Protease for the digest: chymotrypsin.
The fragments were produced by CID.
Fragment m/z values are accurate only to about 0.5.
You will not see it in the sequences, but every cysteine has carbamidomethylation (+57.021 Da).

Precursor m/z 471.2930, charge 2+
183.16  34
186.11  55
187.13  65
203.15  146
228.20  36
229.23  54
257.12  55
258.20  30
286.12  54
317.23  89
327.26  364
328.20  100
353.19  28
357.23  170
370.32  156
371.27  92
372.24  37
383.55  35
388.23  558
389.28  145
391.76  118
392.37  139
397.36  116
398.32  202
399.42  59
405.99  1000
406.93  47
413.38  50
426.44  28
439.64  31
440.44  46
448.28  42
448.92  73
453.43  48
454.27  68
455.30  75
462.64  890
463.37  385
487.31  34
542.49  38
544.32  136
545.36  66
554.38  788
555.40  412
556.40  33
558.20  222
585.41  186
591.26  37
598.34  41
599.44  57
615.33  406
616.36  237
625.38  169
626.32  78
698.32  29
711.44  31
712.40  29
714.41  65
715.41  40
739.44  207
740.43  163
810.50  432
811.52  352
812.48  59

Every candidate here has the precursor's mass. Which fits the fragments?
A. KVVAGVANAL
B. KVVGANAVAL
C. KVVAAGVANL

Choice A (KVVAGVANAL). Matched ions (b and y): 17 for A, 12 for B and 10 for C.

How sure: very high
Peak identities: [(203.15, "y2 +AL"), (317.23, "y3 +N"), (388.23, "y4 +A"), (487.31, "y5 +V"), (544.32, "y6 +G"), (615.33, "y7 +A"), (714.41, "y8 +V"), (228.20, "b2 +KV"), (327.26, "b3 +V"), (398.32, "b4 +A"), (455.30, "b5 +G"), (554.38, "b6 +V"), (625.38, "b7 +A"), (739.44, "b8 +N"), (810.50, "b9 +A"), (405.99, "b9++"), (598.34, "y7-NH3"), (711.44, "a8"), (370.32, "a4 or y4-H2O"), (462.64, "prec-H2O++"), (389.28, "y4 isotope"), (399.42, "b4 isotope"), (545.36, "y6 isotope"), (626.32, "b7 isotope"), (715.41, "y8 isotope")]